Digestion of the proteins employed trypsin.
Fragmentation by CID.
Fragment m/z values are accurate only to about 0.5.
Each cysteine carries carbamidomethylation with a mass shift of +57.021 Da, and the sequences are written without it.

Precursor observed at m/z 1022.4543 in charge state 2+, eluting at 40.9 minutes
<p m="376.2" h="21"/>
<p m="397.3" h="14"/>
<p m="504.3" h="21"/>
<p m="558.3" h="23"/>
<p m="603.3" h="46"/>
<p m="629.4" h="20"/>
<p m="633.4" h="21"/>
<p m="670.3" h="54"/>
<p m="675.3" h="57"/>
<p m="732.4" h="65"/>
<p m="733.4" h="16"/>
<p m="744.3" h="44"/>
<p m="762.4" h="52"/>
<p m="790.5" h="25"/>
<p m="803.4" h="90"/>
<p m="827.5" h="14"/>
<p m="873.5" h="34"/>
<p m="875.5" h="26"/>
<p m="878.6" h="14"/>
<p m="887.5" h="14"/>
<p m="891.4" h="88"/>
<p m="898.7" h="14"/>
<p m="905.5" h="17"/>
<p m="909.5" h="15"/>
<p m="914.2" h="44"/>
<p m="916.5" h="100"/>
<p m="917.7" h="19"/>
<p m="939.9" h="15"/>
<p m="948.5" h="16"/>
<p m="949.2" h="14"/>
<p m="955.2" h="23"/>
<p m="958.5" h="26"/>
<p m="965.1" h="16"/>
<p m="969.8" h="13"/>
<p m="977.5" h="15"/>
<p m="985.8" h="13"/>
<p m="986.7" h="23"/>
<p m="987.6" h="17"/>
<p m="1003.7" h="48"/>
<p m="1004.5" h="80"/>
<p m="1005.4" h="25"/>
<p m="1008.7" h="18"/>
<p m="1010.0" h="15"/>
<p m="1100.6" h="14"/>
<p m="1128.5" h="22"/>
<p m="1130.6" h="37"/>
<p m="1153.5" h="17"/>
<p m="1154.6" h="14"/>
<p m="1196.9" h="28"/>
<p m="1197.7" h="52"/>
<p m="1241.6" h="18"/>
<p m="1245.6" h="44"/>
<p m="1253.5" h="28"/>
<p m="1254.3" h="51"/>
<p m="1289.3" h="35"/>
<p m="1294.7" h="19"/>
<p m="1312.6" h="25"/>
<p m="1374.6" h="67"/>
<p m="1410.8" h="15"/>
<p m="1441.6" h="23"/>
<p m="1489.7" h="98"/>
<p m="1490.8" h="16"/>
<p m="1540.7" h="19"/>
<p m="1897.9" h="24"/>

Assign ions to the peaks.
y3 = 376.2, y4 = 504.3, y5 = 603.3, b6 = 670.3, y6 = 732.4, y6 isotope = 733.4, y7 = 803.4, b8 = 914.2, y8 = 916.5, y8 isotope = 917.7, y17-H2O^2 = 965.1, b10 = 1128.5, y10 = 1130.6, b11 = 1241.6, y11 = 1245.6, b12-H2O = 1294.7, b12 = 1312.6, y12 = 1374.6, b13 = 1441.6, y13 = 1489.7, y13 isotope = 1490.8, b14 = 1540.7, b17 = 1897.9

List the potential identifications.
PNDEVDEDDVLAEVQNDK (99%)

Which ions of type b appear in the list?
b6, b8, b10, b11, b12, b13, b14 and b17.

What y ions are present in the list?
y3, y4, y5, y6, y7, y8, y10, y11, y12 and y13.

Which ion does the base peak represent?
That peak, m/z 916.5, is y8: the last 8 residues (LAEVQNDK), charge 1+.